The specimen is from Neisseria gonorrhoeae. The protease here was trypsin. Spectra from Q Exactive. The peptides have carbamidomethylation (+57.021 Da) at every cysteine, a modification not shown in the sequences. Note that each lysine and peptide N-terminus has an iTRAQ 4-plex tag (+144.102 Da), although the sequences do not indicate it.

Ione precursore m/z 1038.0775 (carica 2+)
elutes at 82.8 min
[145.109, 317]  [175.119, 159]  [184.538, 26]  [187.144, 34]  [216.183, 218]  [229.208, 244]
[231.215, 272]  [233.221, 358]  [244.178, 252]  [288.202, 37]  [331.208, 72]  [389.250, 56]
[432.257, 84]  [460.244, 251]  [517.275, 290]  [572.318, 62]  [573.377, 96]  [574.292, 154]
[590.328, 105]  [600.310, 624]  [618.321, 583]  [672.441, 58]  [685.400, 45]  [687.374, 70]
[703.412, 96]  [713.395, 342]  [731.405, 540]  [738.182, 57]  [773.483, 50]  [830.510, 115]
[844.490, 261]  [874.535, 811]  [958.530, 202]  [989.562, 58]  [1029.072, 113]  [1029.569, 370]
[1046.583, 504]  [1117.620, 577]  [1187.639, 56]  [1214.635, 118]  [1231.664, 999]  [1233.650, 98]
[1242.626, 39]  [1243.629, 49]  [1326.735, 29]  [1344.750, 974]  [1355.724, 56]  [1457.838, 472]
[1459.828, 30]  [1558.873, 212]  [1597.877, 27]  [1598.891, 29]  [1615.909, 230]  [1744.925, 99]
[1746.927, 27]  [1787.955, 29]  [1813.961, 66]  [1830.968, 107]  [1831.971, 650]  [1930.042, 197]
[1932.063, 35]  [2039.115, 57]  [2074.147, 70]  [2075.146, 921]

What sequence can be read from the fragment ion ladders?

The uncharged mass of the precursor at m/z 1038.0775 (2+) is 2074.140 Da.

y ions: C-terminus first, starting mass water plus a proton (19.018):
y1 175.119: +156.101 = R
y2 288.202: +113.083 = L/I
y3 389.250: +101.048 = T
y5 573.377: +184.127 = a mass that would fit A + L/I
y6 672.441: +99.064 = V
y7 773.483: +101.042 = T
y8 874.535: +101.052 = T
y9 989.562: +115.027 = D
y10 1046.583: +57.021 = G
y11 1117.620: +71.037 = A
y12 1231.664: +114.044 = N
y13 1344.750: +113.086 = L/I
y14 1457.838: +113.088 = L/I
y15 1558.873: +101.035 = T
y16 1615.909: +57.036 = G
y18 1831.971: +216.062 = a mass that would fit D + T, or E + S
End of the y ladder to MH+: 243.18 = V with the terminal +144.10

From the N-terminus, the b series, with one proton (1.007) as its origin:
b1 244.178: +243.171 = V with the terminal +144.10
b2 331.208: +87.030 = S
b ion 517.275: +186.067 = a mass that would fit W, or A + D, or E + G
b ion 618.321: +101.046 = T
b ion 731.405: +113.084 = L/I
b ion 844.490: +113.085 = L/I
b ion 958.530: +114.040 = N
b ion 1029.569: +71.039 = A
b ion 1787.955: +758.386 = an open gap
(MH+ - H2O) less the final b ion: 269.18 = a mass that would fit L/I + R

From b 331.208, y 1615.909 and the neutral mass: 129.04 = E

These steps get as far as VSEGTLLNAGDTTV[184.127 Da]TLR, leaving the gaps open. Leu and Ile weigh the same, so both are written L.

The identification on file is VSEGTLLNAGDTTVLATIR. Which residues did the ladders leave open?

184.127: LA, 184.121 by calculation
Total: 2074.139 Da calculated, 2074.140 Da from the precursor.

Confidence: 0.99
Fragment ions:
m/z 145.109: intact tag
m/z 175.119: y1
m/z 216.183: a1
m/z 244.178: b1
m/z 288.202: y2
m/z 331.208: b2
m/z 389.250: y3
m/z 432.257: a3
m/z 517.275: b4
m/z 573.377: y5
m/z 590.328: a5
m/z 600.310: b5-H2O
m/z 618.321: b5
m/z 672.441: y6
m/z 703.412: a6
m/z 713.395: b6-H2O
m/z 731.405: b6
m/z 773.483: y7
m/z 844.490: b7
m/z 874.535: y8
m/z 958.530: b8
m/z 989.562: y9
m/z 1029.072: p-H2O²⁺
m/z 1029.569: b9
m/z 1046.583: y10
m/z 1117.620: y11
m/z 1214.635: y12-NH3
m/z 1231.664: y12
m/z 1326.735: y13-H2O
m/z 1344.750: y13
m/z 1457.838: y14
m/z 1558.873: y15
m/z 1597.877: b15-H2O
m/z 1598.891: y16-NH3
m/z 1615.909: y16
m/z 1744.925: y17
m/z 1787.955: b17
m/z 1813.961: y18-H2O
m/z 1831.971: y18
m/z 2075.146: p